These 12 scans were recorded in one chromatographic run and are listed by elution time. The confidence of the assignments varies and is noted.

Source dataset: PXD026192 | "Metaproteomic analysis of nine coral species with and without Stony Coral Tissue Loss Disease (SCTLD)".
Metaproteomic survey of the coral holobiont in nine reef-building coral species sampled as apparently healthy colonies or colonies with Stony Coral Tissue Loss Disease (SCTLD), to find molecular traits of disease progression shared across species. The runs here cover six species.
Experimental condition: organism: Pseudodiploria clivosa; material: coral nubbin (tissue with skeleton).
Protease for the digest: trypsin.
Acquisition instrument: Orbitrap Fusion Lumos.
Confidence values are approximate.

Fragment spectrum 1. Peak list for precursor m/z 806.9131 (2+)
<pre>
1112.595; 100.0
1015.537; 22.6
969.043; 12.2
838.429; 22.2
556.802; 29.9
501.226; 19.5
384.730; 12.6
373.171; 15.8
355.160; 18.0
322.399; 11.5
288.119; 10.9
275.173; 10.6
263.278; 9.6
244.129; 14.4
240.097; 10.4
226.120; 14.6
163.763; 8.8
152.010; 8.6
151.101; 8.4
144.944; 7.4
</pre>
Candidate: N[Deamidated]KEQPPTTQEAIQK
Confidence: very likely, 90%
Fragment ions: 1112.595 y10, 556.802 y10^2, 1015.537 y9, 501.226 b4, 355.160 b3-H2O, 373.171 b3, 226.120 b2-H2O, 244.129 b2, 275.173 y2

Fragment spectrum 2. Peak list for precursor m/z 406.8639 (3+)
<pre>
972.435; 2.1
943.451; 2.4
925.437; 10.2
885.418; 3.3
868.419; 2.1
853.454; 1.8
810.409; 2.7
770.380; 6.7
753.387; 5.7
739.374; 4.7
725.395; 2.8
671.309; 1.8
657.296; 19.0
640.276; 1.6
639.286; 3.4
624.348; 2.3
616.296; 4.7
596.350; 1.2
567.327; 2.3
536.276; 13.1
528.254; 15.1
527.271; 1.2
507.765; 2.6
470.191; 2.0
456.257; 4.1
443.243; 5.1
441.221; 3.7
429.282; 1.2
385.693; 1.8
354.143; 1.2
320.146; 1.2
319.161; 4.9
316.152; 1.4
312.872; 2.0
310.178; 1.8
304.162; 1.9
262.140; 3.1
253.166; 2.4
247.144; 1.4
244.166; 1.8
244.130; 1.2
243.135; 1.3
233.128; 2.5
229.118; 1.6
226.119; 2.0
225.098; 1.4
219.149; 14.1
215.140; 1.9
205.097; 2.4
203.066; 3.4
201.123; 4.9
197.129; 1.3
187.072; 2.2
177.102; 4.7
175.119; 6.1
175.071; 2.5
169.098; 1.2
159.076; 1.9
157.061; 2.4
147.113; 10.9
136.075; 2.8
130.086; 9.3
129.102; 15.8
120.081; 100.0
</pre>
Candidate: no reliable match

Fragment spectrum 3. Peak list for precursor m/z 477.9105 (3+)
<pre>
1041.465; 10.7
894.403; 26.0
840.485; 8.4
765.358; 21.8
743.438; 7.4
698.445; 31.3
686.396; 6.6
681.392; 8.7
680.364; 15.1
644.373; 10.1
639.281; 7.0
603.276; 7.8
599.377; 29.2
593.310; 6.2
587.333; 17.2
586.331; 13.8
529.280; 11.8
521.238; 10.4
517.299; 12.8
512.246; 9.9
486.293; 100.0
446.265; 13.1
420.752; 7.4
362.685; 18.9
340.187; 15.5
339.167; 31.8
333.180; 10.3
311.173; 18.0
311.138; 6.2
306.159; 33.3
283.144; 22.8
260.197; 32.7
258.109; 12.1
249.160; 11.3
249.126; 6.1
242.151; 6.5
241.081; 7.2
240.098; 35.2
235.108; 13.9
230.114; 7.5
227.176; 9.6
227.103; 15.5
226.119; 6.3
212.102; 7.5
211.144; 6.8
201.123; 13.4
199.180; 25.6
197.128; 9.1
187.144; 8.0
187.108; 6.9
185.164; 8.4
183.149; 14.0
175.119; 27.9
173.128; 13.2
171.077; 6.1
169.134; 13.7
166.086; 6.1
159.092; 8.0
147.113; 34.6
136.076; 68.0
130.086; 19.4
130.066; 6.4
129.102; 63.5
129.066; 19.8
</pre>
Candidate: ILYFESEKDMR at M+1
Confidence: very likely, 90%
Fragment ions: 136.076 Y immonium, 306.159 y2, 175.119 y1, 894.403 y7, 199.180 a2, 765.358 y6, 1041.465 y8, 521.238 y8^2, 227.176 b2

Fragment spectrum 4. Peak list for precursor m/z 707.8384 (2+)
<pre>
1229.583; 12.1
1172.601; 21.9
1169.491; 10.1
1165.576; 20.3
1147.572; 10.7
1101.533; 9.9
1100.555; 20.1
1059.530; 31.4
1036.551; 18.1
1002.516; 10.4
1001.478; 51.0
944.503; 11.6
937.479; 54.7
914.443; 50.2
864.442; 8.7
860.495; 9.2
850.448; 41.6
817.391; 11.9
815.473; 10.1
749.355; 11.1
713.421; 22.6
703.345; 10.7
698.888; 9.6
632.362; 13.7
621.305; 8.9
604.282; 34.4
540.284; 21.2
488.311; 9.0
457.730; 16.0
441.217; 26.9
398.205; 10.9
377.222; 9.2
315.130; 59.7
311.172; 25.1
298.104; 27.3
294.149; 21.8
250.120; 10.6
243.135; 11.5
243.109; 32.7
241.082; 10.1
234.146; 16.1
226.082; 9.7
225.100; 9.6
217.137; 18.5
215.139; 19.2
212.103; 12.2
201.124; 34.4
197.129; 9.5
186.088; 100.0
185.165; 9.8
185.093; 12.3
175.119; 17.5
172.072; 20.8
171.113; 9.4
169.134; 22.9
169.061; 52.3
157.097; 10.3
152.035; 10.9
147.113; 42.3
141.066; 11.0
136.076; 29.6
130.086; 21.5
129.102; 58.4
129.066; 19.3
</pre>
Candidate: GQEVSPNVYFM[Oxidation]K
Confidence: near certain, 99%
Fragment ions: 186.088 b2, 315.130 b3, 129.102 y1-H2O, 937.479 y8-CH4SO, 169.061 b2-NH3, 1001.478 y8, 914.443 y7, 147.113 y1, 850.448 y7-CH4SO, 604.282 y4, 136.076 Y immonium, 298.104 b3-NH3, 441.217 y3, 311.172 internal PNV, 294.149 y2, 130.086 y1-NH3, 540.284 y4-CH4SO, 1100.555 y9, 1036.551 y9-CH4SO, 457.730 y7^2, 185.093 internal SP, 212.103 internal PN, 1229.583 y10, 817.391 y6, 398.205 internal VSPN, 703.345 y5, 157.097 internal SP-CO, 621.305 internal PNVYF

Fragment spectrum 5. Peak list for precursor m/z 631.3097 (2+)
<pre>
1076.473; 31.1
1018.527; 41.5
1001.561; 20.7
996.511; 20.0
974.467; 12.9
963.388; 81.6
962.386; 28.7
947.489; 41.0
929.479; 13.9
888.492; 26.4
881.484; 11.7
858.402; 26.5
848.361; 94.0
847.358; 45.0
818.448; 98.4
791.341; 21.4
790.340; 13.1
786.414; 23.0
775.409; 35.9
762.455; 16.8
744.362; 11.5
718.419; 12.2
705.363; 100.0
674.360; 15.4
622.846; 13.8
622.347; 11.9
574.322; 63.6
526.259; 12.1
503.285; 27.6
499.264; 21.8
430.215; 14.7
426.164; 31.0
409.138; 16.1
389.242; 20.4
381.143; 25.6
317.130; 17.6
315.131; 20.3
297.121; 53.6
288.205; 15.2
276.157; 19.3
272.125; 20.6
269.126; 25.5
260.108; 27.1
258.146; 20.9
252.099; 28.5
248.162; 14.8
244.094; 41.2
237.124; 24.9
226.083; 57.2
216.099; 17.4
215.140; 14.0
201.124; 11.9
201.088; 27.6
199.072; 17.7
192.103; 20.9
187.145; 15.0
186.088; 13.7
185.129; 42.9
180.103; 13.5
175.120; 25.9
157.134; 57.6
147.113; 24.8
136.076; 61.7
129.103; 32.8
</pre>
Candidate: STTINFAYDTK at M+1
Confidence: likely, 80%
Fragment ions: 136.076 Y immonium, 129.103 y1-H2O, 858.402 y7, 147.113 y1, 272.125 b3-H2O, 248.162 y2, 526.259 y4, 744.362 y6

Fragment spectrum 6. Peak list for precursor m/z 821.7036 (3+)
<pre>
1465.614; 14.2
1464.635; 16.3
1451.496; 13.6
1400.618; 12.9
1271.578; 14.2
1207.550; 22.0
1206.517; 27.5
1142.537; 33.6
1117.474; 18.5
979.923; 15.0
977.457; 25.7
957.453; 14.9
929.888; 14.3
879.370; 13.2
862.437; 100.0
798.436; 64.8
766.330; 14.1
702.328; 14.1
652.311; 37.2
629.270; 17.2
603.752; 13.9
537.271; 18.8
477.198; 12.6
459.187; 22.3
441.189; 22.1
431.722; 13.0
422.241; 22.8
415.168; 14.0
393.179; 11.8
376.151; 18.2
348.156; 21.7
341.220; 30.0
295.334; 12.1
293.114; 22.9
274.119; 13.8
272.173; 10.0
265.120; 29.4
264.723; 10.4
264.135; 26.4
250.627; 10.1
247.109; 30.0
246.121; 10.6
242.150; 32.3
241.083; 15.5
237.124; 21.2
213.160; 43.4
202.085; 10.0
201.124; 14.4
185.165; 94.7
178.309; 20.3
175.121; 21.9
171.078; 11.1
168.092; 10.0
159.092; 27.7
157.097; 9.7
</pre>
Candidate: VLQYTTYEEEGGDDPLN[Deamidated]DM[Oxidation]KK at M+1
Confidence: very likely, 90%
Fragment ions: 862.437 y7, 185.165 a2, 798.436 y7-CH4SO, 213.160 b2, 1142.537 y11-CH4SO, 341.220 b3, 1206.517 y11, 977.457 y8, 422.241 y3, 537.271 y4, 1464.635 y13, 979.923 y17^2, 1271.578 y12-CH4SO, 431.722 y7^2, 1400.618 y13-CH4SO, 393.179 internal QYT

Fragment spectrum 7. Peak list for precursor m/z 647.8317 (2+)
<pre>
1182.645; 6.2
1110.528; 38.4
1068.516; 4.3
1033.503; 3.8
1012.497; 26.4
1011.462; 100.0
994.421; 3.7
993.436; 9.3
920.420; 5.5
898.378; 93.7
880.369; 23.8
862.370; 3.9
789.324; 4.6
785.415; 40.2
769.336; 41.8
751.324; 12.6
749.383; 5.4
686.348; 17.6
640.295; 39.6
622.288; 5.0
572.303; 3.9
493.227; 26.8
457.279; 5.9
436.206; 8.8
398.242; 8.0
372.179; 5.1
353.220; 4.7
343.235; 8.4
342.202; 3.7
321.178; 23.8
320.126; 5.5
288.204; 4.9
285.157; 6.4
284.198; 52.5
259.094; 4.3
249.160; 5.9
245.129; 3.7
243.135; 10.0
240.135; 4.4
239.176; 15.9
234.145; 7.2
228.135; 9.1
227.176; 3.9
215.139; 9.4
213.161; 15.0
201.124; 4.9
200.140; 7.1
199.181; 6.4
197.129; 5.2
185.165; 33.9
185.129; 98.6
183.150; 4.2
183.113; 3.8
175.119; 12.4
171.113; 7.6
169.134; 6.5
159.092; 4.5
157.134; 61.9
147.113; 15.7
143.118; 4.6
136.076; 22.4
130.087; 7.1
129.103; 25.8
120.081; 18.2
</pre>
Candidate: not identified

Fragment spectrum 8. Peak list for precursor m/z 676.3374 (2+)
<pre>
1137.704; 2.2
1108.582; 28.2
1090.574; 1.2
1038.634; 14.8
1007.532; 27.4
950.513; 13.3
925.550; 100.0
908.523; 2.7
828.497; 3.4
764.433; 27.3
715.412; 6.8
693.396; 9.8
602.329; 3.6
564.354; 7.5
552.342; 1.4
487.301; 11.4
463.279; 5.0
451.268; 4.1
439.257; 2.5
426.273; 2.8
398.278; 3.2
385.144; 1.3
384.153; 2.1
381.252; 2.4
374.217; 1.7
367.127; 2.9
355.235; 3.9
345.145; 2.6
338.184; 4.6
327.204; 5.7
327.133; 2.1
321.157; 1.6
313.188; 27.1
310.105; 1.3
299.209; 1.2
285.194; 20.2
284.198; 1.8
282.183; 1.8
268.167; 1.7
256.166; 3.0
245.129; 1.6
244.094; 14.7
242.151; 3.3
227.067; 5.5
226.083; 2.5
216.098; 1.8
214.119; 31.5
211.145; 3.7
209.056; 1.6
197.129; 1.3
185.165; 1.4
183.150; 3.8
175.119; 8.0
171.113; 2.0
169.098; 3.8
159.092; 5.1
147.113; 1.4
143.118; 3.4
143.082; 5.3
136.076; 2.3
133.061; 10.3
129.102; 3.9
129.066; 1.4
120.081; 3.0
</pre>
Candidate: N[Deamidated]QTGWAELLYR
Confidence: very likely, 90%
Next best: NQ[Deamidated]TGWAELLYR (long shot, 10%)
These differ only in where the modification sits.
Fragment ions for the leading candidate: 1108.582 y9, 1007.532 y8, 764.433 y6, 244.094 b2, 950.513 y7, 693.396 y5, 175.119 y1, 564.354 y4, 227.067 b2-NH3, 159.092 W immonium, 338.184 y2, 451.268 y3, 345.145 b3, 226.083 b2-H2O, 136.076 Y immonium, 384.153 b4-H2O, 327.133 b3-H2O, 216.098 a2, 321.157 y2-NH3, 1090.574 y9-H2O

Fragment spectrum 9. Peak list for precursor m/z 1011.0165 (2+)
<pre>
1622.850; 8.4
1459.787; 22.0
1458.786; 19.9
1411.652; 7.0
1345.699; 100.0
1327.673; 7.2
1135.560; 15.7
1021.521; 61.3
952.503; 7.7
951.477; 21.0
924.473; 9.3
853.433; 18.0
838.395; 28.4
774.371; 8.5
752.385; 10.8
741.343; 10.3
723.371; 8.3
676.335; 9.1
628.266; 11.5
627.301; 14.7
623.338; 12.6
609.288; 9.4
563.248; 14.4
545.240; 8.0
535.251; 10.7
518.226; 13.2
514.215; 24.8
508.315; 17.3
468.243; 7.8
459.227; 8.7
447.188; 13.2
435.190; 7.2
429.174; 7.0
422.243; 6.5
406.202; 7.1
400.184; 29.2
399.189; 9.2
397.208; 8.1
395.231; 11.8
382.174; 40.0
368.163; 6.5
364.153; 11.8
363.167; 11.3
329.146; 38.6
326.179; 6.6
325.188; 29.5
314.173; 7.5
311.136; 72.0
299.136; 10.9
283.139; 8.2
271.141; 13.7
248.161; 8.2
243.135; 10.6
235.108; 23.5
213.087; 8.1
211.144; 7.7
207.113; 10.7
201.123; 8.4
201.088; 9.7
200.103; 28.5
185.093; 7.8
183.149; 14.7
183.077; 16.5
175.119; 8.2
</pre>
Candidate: no peptide assigned

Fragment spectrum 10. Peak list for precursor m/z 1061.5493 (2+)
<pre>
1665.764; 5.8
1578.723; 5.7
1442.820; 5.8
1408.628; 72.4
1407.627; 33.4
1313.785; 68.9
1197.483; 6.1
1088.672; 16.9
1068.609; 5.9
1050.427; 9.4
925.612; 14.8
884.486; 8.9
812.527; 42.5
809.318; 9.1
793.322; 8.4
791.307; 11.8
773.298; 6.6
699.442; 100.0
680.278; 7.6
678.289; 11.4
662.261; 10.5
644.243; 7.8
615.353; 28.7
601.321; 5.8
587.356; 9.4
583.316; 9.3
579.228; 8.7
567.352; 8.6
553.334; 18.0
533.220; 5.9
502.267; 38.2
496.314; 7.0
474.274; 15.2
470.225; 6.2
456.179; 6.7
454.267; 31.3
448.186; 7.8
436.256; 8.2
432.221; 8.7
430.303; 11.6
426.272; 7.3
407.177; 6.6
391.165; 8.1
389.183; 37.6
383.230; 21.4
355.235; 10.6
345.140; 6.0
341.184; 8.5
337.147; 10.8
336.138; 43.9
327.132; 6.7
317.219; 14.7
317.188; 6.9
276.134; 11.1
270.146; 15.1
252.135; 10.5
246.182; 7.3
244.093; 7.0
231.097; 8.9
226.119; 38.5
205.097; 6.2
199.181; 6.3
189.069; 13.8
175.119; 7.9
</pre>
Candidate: MGFAGN[Deamidated]TEPQYIVPTAIAIK
Confidence: very likely, 90%
Fragment ions: 1313.785 y12, 336.138 b3, 812.527 y8, 502.267 internal PQYI, 389.183 internal PQY, 454.267 internal PTAIA, 383.230 internal PTAI, 1088.672 y10, 270.146 internal PTA, 925.612 y9, 189.069 b2, 791.307 b8-H2O, 276.134 internal GFA, 252.135 internal PTA-H2O, 662.261 b7-H2O, 809.318 b8, 579.228 b6, 567.352 internal PTAIAI, 391.165 internal FAGN[Deamidated], 680.278 b7, 244.093 internal AGN[Deamidated], 407.177 b4, 1197.483 b11, 345.140 internal AGN[Deamidated]T, 1442.820 y13

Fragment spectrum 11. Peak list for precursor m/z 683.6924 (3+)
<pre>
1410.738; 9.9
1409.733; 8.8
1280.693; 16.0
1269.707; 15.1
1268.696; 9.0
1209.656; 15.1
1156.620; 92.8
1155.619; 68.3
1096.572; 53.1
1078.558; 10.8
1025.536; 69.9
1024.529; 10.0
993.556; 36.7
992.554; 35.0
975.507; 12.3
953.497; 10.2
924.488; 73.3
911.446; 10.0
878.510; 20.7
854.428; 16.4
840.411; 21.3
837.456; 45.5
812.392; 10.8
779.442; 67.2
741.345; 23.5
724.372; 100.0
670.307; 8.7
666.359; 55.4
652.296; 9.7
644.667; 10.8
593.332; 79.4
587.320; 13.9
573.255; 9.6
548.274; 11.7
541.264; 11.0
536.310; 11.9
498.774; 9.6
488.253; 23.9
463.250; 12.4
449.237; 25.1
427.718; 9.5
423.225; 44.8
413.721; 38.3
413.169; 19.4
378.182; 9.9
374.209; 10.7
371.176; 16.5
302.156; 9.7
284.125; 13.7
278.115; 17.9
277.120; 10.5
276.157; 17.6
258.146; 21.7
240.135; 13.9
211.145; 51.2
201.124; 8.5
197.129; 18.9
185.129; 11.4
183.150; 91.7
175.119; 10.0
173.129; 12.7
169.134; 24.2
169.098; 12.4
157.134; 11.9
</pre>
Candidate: none found

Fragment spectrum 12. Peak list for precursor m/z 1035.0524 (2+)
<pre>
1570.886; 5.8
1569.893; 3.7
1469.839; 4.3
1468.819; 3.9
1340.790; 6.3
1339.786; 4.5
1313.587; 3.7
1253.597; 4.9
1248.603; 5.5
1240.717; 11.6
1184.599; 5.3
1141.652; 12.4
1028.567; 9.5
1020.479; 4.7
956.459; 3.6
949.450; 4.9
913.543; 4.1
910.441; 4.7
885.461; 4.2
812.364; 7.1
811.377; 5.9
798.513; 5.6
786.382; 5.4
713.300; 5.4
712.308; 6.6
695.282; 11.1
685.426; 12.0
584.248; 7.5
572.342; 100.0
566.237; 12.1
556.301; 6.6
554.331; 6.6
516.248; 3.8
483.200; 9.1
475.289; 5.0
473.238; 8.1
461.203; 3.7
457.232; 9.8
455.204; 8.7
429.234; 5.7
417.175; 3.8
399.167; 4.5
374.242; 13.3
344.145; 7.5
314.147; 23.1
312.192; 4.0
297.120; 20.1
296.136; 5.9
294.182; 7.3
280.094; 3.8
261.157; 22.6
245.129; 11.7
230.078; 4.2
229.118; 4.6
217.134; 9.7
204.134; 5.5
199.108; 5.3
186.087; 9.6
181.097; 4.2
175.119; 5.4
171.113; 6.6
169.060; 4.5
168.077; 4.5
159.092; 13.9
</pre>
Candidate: unassigned